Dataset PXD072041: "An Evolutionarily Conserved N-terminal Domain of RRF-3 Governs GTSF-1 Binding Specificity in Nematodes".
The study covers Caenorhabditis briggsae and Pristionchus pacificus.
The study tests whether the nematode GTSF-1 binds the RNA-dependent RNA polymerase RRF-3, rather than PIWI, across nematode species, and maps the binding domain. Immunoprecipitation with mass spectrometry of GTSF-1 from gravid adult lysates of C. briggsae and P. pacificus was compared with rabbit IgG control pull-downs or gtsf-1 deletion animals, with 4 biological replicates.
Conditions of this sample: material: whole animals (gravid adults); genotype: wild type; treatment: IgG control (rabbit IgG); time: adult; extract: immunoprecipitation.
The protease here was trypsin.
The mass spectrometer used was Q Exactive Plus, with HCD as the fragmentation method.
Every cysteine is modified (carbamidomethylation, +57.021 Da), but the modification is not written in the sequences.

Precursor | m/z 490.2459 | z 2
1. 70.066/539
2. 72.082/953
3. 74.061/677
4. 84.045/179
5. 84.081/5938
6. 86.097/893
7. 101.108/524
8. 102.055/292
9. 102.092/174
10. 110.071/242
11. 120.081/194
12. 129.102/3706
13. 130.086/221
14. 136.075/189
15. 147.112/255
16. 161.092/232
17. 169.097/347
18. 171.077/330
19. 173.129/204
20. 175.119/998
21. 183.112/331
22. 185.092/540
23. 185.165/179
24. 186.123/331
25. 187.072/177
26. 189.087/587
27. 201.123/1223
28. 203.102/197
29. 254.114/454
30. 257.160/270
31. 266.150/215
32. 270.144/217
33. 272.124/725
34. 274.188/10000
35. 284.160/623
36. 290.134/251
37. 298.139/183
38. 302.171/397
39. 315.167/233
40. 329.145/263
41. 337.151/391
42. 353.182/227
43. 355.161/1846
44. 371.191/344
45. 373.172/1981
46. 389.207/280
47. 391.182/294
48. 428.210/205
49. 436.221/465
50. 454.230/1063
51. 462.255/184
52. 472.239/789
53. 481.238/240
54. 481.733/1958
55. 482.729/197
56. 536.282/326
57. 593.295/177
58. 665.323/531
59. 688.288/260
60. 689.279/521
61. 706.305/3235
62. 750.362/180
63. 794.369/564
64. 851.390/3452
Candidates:
1. KGEEFDVR: almost certain, 99%
Modified residues: none; Theoretical neutral mass: 978.4771 Da; Explained intensity: 59%; Cleavages seen: 6 of 7; Protein match: Galectin (WBGene00305056, A0A8R1V3Q0); Protein positions: 88-95; Organism: Pristionchus pacificus; Residues whose order the peaks leave open: F5-D6
Ion assignments:
* 175.119 = y1
* 274.188 = y2
* 536.282 = y4
* 665.323 = y5
* 794.369 = y6
* 851.390 = y7
* 186.123 = b2
* 315.167 = b3
* 706.305 = b6
* 257.160 = y2-17
* 169.097 = b2-17
* 298.139 = b3-17
* 688.288 = b6-18
* 689.279 = b6-17
* 101.108 = a1
* 481.238 = prec-18^2+
* 481.733 = prec-17^2+
* 187.072 = int. GE
* 72.082 = immonium V
* 84.045 = immonium E-18
* 84.081 = immonium K-17
* 102.055 = immonium E
* 120.081 = immonium F